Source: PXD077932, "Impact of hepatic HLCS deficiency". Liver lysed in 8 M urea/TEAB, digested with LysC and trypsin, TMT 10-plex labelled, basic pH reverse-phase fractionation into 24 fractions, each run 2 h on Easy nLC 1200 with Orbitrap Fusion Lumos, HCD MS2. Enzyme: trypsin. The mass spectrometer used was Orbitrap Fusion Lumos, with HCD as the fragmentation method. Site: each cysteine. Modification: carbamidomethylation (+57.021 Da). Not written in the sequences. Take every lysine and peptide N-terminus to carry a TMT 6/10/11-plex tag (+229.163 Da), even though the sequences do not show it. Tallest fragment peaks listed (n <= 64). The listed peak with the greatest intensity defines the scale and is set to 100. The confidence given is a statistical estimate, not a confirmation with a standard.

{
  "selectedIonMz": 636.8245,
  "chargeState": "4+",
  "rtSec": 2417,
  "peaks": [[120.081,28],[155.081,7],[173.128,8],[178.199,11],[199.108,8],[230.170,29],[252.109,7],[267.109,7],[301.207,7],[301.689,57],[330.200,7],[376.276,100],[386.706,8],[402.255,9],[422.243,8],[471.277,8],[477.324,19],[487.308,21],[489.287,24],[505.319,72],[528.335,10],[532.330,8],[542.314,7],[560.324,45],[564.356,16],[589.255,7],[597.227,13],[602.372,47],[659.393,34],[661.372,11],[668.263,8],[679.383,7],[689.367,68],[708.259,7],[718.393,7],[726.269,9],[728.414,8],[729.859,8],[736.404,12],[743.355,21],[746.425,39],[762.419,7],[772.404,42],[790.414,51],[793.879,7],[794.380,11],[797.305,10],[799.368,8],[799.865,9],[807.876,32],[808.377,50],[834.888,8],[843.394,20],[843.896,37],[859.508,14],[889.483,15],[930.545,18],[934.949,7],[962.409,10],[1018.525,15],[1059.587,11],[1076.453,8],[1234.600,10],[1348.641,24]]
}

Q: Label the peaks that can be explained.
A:
376.28,y1
505.32,y2
602.37,y3
301.69,y3++
659.39,y4
330.20,y4++
746.43,y5
859.51,y6
930.55,y7
1059.59,y8
301.21,b1
402.26,b2
489.29,b3
560.32,b4
689.37,b5
790.41,b6
889.48,b7
1018.53,b8
1234.60,b10
1348.64,b11
743.36,b12++
807.88,b13++
843.39,b14++
487.31,y2-H2O
728.41,y5-H2O
471.28,b3-H2O
542.31,b4-H2O
772.40,b6-H2O
799.37,b13-NH3++
834.89,b14-NH3++
532.33,a4
661.37,a5
762.42,a6
155.08,internal GP
252.11,internal NH
267.11,internal HE
230.17,cleaved tag
799.87,b13-NH3++ 13C
808.38,b13++ 13C
843.90,b14++ 13C

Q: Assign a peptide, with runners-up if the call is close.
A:
1. ATSAETVESENHEALSGPEK (99%)

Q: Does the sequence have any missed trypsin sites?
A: Missed cleavages: none.

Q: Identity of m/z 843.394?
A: What appears at m/z 843.394 is b14++, namely the first 14 residues (ATSAETVESENHEA), charge 2+.

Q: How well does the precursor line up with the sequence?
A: The m/z calculates to 636.8262, so the error is -2.7 ppm.

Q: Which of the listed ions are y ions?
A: y1, y2, y3, y4, y5, y6, y7 and y8.